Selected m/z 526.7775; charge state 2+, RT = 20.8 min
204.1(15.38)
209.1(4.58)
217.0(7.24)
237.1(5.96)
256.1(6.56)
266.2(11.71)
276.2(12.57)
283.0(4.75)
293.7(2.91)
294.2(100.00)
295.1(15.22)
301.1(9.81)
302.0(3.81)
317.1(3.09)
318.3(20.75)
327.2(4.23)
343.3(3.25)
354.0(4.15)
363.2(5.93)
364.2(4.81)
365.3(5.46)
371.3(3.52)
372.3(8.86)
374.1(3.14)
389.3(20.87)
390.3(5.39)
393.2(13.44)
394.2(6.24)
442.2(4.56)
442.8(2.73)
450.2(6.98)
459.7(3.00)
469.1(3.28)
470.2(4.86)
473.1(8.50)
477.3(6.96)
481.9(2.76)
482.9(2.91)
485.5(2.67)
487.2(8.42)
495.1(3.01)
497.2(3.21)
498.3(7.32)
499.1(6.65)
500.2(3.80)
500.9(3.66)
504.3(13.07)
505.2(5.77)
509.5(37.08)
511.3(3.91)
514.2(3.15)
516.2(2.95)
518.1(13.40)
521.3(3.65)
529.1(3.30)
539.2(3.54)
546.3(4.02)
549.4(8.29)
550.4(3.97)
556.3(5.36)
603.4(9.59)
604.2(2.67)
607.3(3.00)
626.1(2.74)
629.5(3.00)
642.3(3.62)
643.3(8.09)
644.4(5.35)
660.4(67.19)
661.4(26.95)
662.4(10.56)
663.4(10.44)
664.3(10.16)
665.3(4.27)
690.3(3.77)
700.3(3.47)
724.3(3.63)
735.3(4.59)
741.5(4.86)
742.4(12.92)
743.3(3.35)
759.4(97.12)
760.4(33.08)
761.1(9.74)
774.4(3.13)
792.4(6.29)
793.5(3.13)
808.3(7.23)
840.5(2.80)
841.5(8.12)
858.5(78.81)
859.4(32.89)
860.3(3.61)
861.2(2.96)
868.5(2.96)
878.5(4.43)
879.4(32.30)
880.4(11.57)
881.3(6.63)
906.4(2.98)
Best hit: GHVVGVDANGK (0.99)
Modified residues: none | Chemical formula: C44H73N15O15 | Monoisotopic mass: 1051.5411 Da | Precursor error: -0.6 ppm | Cleavages seen: 9 of 10 | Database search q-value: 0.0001 | Precursor neutral mass: 1051.540 Da
Annotation: 294.2 b3, 759.4 y8, 858.5 y9, 660.4 y7, 760.4 y8 iso1, 859.4 y9 iso1, 661.4 y7 iso1, 389.3 y4, 318.3 y3, 204.1 y2, 393.2 b4, 518.1 p-H2O(2+), 504.3 y5, 742.4 y8-NH3, 276.2 b3-H2O, 266.2 a3, 301.1 y3-NH3, 603.4 y6, 372.3 y4-NH3, 549.4 b6, 841.5 y9-NH3, 643.3 y7-NH3, 450.2 b5, 505.2 y5 iso1, 365.3 a4, 390.3 y4 iso1, 735.3 b8, 550.4 b6 iso1, 642.3 y7-H2O, 743.3 y8-NH3 iso1, 906.4 b10, 604.2 y6 iso1

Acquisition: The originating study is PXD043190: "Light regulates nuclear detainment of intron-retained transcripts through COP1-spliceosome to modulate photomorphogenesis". The sample is from Arabidopsis thaliana. Experimental condition: genotype: DCS5 overexpression (YFP tag); treatment: immunoprecipitation bait DCS5 (YFP tag). The enzyme used for digestion was trypsin. MS2 spectra: HCD, acquired on Orbitrap Fusion. Low-resolution MS/MS; allow 0.5 m/z on fragment masses.